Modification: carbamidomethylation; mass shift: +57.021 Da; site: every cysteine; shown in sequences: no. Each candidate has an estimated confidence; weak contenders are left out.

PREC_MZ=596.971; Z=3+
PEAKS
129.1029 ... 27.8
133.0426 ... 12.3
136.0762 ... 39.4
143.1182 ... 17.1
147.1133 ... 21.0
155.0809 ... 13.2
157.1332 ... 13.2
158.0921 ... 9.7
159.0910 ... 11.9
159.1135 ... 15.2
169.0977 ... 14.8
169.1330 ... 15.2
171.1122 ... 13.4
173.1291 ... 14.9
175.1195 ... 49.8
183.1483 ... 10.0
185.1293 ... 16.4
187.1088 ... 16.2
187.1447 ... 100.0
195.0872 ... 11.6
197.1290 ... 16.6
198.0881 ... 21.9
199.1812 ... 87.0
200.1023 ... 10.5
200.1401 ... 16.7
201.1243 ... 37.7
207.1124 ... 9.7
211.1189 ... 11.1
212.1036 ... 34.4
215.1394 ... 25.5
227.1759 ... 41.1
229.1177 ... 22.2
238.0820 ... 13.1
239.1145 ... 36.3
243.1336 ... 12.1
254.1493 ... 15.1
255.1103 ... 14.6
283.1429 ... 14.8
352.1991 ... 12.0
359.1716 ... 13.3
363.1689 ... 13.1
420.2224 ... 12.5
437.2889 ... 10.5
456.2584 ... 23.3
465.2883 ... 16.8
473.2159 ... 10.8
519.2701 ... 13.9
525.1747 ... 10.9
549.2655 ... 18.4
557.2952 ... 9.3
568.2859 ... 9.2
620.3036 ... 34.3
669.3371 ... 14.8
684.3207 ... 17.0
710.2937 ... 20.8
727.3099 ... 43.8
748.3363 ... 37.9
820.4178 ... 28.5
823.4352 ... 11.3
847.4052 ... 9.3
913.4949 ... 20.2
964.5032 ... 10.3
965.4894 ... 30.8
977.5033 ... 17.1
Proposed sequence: LTDDPGTGLVSLAESTGR
Estimated confidence: 90%
Formula: C74H125N21O30; Calculated mass: 1787.8901 Da; Intensity explained: 22%; Bond coverage: 6 of 17; Species: Streptomyces rimosus; Measured neutral mass: 1787.891 Da
Labelled peaks: 175.1195 y1 | 420.2224 y4 | 549.2655 y5 | 620.3036 y6 | 820.4178 y8 | 215.1394 b2 | 158.0921 y1-NH3 | 197.1290 b2-H2O | 187.1447 a2

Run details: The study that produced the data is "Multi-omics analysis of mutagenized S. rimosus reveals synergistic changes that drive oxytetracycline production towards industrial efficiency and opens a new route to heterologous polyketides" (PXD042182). Taxon: Streptomyces rimosus subsp. rimosus. Sample conditions: material: cells. Proteolysis: trypsin. Measured on Q Exactive HF. Note that fragments of known charge are reported as if singly charged.